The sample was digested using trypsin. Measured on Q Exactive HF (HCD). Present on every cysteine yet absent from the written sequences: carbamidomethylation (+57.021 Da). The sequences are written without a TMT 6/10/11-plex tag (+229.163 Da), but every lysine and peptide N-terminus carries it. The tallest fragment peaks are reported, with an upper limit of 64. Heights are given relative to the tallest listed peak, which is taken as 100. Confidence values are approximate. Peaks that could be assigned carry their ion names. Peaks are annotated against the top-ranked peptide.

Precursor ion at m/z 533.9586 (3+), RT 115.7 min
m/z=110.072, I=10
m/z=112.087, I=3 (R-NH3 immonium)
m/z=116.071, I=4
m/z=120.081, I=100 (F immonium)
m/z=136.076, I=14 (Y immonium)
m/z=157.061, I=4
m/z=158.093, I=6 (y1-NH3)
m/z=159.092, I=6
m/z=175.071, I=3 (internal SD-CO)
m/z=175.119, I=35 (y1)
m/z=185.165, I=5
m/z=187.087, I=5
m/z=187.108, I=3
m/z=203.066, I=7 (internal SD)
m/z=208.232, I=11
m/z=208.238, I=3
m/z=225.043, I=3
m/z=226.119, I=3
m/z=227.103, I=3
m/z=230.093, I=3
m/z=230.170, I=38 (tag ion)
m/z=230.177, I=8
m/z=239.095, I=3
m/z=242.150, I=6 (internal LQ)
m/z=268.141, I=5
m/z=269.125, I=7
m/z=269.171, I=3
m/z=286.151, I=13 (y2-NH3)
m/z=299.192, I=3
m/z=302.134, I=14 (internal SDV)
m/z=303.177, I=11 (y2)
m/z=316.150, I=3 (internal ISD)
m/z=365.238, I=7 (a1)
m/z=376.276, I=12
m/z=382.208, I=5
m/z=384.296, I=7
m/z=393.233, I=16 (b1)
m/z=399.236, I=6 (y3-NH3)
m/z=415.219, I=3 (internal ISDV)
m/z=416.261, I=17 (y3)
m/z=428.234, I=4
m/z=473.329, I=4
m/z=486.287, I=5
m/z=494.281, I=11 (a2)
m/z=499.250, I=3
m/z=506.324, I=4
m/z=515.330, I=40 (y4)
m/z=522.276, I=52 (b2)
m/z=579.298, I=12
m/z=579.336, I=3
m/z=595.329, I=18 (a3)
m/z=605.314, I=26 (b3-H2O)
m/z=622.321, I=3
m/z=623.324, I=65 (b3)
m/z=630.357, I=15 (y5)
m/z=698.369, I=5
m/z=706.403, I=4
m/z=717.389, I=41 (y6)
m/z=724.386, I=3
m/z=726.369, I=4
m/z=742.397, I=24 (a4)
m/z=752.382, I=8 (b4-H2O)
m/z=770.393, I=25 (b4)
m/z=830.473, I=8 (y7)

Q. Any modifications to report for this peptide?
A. No, none.

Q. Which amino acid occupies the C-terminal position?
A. Arginine, i.e. R.

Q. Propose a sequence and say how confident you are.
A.
- YETFISDVLQR: 99%

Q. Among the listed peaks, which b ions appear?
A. b1, b2, b3 and b4.

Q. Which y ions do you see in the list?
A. y1, y2, y3, y4, y5, y6 and y7.